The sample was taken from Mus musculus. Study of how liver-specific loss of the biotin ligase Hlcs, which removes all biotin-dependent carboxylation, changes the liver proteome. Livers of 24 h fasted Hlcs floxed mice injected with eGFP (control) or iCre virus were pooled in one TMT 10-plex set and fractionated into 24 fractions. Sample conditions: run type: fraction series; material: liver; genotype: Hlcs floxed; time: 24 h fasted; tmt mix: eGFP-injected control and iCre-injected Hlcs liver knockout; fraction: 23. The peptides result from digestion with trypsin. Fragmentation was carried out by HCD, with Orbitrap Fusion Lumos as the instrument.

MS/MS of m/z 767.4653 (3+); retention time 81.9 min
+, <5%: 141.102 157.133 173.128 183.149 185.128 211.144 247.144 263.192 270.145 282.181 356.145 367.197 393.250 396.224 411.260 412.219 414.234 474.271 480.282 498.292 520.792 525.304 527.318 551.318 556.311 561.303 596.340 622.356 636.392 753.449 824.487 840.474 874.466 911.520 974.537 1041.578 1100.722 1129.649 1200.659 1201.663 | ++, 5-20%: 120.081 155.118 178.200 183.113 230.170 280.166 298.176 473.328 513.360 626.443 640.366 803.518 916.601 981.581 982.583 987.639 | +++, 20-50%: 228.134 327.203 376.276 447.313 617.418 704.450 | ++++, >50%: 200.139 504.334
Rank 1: NIVFSPLSISAALALVSLGAK[+229.1629]
Certainty: medium, 80%
Runners-up: NIVFSPLSISAALAIVSLGAK[+229.1629] (very low, 15%)
The sequence fits with Ile and with Leu.
Neutral mass: 2299.374 Da
Assigned peaks (best match): 504.334 y3 | 200.139 a2 | 704.450 y5 | 228.134 b2 | 376.276 y1 | 327.203 b3 | 447.313 y2 | 617.418 y4 | 803.518 y6 | 230.170 intact tag | 120.081 imm. F | 280.166 int SPL-H2O | 916.601 y7 | 298.176 int SPL | 987.639 y8 | 1201.663 b12 13C | 157.133 int AL-CO | 183.149 int PL-CO | 498.292 int PLSIS | 561.303 b5 | 474.271 b4 | 211.144 int PL | 185.128 int AL | 411.260 int PLSI | 1100.722 y9 | 1200.659 b12 | 247.144 int VF